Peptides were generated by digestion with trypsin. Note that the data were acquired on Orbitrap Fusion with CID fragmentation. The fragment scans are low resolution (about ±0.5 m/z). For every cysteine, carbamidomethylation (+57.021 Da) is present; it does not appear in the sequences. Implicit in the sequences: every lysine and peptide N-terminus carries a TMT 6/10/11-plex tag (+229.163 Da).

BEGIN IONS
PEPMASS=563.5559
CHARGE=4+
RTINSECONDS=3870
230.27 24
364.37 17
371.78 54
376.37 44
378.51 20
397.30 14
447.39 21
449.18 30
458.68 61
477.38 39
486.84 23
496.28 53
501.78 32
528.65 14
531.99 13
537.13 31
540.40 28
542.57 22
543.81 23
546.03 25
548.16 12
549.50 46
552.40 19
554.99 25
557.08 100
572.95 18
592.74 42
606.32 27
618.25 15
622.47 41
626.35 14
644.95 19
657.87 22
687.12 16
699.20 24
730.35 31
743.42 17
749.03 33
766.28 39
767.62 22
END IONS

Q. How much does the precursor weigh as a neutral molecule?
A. 2250.194 Da, i.e. (m/z − 1.00728) × 4.

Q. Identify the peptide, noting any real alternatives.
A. MPCHKPYLCETK [99%]

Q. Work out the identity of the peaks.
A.
376.37  y1
378.51  b4++
477.38  y2
496.28  b8+++
549.50  b9+++
557.08  b5++
606.32  y3
618.25  b3
626.35  b11+++
687.12  b7++
743.42  b8++
749.03  y8++
766.28  y4

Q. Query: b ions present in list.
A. b3, b4, b5, b7, b8, b9 and b11.